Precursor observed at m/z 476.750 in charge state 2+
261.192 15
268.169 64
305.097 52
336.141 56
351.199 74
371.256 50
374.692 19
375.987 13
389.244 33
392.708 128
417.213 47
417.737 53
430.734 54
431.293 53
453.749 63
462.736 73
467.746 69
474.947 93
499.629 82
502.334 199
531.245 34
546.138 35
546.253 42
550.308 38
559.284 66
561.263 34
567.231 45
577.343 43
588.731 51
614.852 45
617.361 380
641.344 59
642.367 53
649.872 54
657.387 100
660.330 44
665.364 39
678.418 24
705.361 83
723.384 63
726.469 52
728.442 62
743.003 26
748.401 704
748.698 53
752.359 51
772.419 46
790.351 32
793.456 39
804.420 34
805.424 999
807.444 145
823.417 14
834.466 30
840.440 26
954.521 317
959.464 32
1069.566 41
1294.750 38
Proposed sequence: FGMDLK(+86.04)R (90%)
Formula: C42H69N11O12S; Matched intensity: 45%; Backbone bonds with an ion: 4 of 6; From protein: Large ribosomal subunit protein bL28m (Mrpl28, Q9D1B9); Protein's organism: Mus musculus; Observed mass: 951.485 Da; Order not fixed by the main ion series: L5-R7
Peak annotations:
  336.14 b3
  467.75 precursor-H2O²⁺
  502.33 y3
  617.36 y4
  748.40 y5
  805.42 y6

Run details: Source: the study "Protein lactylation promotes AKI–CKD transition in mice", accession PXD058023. The sample is from Mus musculus. The sample: material: kidney. The proteins had been digested by trypsin. The experiment used timsTOF Pro as its mass spectrometer. Note that fragments of known charge are reported as if singly charged.